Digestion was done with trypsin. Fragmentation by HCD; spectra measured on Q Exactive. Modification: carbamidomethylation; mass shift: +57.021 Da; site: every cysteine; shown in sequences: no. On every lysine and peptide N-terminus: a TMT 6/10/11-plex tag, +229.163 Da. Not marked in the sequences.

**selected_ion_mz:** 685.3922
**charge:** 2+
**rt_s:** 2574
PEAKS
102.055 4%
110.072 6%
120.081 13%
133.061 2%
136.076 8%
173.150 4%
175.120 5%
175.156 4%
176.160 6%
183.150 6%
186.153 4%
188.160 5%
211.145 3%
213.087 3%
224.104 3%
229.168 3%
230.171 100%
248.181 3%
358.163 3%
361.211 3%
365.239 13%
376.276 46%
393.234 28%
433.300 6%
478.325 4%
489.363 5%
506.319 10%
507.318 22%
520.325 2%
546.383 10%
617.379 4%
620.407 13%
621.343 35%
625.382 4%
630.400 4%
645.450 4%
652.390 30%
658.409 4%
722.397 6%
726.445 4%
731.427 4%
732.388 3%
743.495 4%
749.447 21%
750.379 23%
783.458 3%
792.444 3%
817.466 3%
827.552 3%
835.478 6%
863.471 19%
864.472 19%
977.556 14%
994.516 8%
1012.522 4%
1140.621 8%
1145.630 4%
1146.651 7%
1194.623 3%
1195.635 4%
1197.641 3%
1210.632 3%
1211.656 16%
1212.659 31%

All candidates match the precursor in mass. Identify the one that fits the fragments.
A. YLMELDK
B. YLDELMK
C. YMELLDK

Selected: B, YLDELMK.

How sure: 99%
Fragment ions: 376.276: y1 | 507.318: y2 | 620.407: y3 | 749.447: y4 | 864.472: y5 | 977.556: y6 | 393.234: b1 | 506.319: b2 | 621.343: b3 | 750.379: b4 | 863.471: b5 | 994.516: b6 | 731.427: y4-H2O | 365.239: a1 | 478.325: a2 | 722.397: a4 | 835.478: a5 | 358.163: internal LDE | 102.055: imm. E | 136.076: imm. Y | 230.171: cleaved tag